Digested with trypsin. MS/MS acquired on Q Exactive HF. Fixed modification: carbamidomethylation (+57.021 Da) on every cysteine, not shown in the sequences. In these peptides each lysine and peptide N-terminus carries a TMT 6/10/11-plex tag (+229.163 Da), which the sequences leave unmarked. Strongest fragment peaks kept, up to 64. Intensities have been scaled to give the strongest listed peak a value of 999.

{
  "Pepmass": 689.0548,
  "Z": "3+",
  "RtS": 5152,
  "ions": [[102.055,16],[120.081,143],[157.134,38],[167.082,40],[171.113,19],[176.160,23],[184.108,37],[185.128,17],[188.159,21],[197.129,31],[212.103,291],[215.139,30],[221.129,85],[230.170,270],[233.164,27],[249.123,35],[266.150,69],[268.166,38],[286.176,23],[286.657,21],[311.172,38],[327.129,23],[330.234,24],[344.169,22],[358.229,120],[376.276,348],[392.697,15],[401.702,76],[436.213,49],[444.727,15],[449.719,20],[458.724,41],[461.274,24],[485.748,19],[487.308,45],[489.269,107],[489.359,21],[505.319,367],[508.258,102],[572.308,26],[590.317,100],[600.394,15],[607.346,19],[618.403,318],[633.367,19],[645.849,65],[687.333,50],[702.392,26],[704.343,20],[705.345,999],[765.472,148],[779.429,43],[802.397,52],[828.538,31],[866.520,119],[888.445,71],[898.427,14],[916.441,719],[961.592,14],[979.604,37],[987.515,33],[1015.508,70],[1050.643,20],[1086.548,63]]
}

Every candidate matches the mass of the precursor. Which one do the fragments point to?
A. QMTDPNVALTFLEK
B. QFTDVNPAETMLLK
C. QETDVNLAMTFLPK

(A)
Matched ions (b and y): 15 for A, 3 for B and 3 for C.

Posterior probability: 99%
Assignments: immonium E = 102.055; immonium F = 120.081; AL-CO internal = 157.134; VA internal = 171.113; PN-CO internal = 184.108; AL internal = 185.128; LT-H2O internal = 197.129; PN internal = 212.103; LT internal = 215.139; TF-CO internal = 221.129; whole tag = 230.170; TF internal = 249.123; ALT-H2O internal = 268.166; ALT internal = 286.176; PNV internal = 311.172; DPN internal = 327.129; a1 = 330.234; b1 = 358.229; y1 = 376.276; a2 = 461.274; y2-H2O = 487.308; b2 = 489.269; y2 = 505.319; b3-H2O = 572.308; b3 = 590.317; y3-H2O = 600.394; y3 = 618.403; b4-H2O = 687.333; b4 = 705.345; y4 = 765.472; b5 = 802.397; y5 = 866.520; a6 = 888.445; b6-H2O = 898.427; b6 = 916.441; y6-H2O = 961.592; y6 = 979.604; a7 = 987.515; b7 = 1015.508; y7 = 1050.643; b8 = 1086.548